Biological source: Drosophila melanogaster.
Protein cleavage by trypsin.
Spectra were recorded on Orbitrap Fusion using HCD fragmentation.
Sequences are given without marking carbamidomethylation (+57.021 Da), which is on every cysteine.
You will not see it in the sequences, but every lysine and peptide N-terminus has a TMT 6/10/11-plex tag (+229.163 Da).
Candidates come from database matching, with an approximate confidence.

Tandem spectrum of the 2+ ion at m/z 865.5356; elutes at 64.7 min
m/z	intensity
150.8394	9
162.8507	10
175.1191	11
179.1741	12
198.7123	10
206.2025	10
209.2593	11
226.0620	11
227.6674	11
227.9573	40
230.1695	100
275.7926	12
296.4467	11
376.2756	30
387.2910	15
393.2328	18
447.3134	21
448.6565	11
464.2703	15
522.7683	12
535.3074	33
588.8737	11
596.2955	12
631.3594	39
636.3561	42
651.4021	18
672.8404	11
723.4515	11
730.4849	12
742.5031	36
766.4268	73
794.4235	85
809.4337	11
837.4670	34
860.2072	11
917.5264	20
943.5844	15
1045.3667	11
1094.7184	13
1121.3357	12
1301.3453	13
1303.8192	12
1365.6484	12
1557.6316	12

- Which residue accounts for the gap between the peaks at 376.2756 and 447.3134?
  Gap: 71.0378 | Match: alanine (A) | Residue mass: 71.0371

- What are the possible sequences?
  1) YAATPLAAPVVAK - confident

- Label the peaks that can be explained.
  230.1695 [tag ion] | 376.2756 [y1] | 393.2328 [b1] | 447.3134 [y2] | 464.2703 [b2] | 535.3074 [b3] | 636.3561 [b4] | 742.5031 [y5] | 917.5264 [b7] | 1094.7184 [y9]

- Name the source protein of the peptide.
  IP20317p (CG32213-RB, B3DMT3), residues 94 to 106; it is shared, with other genes numbering 2.

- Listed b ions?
  b1, b2, b3, b4 and b7.